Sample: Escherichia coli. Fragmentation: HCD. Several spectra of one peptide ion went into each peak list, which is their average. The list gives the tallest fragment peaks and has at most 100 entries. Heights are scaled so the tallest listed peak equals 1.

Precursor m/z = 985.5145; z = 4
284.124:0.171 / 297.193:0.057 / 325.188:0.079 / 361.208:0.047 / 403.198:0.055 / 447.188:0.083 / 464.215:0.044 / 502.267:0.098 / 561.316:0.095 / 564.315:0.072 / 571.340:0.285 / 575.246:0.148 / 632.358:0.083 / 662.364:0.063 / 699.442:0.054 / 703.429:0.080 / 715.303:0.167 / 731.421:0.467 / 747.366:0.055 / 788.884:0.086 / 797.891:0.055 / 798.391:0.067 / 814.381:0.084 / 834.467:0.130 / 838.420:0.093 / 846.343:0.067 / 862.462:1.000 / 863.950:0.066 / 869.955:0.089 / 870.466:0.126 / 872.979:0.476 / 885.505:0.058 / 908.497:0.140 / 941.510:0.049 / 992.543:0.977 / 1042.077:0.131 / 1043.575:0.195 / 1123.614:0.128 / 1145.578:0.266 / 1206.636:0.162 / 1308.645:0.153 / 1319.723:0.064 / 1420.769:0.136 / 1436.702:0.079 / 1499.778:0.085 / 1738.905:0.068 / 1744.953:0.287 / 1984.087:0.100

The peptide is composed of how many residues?
37 amino acid residues.

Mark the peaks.
284.124 (int. PGE), 325.188 (int. PGGI), 361.208 (y3), 447.188 (int. PGEY), 561.316 (b4), 575.246 (int. PGEYQ), 632.358 (b5), 699.442 (y6), 703.429 (a6), 731.421 (b6), 747.366 (b13++), 788.884 (b14-H2O++), 797.891 (b14++), 798.391 (b14++ iso1), 834.467 (a7), 838.420 (b15-H2O++), 862.462 (b7), 872.979 (y17++), 885.505 (y8), 908.497 (y18++), 941.510 (b8-H2O), 992.543 (y20++), 1042.077 (y21++), 1043.575 (y10), 1123.614 (y22++), 1145.578 (b10), 1206.636 (y11), 1308.645 (b11), 1319.723 (y12), 1420.769 (y13), 1436.702 (b12), 1744.953 (y17), 1984.087 (y20)

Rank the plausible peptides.
RQYIAVMPGEYQGTVYVPAAPGGITLYGTGEKPIDVK (99%)

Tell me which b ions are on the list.
b4, b5, b6, b7, b10, b11, b12, b13 and b14.

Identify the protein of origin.
Putative acyl-CoA thioester hydrolase YbhC (ybhC, P46130), residues 112 to 148.

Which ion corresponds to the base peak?
m/z 862.462 is labelled b7, which refers to the first 7 residues (RQYIAVM), charge 1+.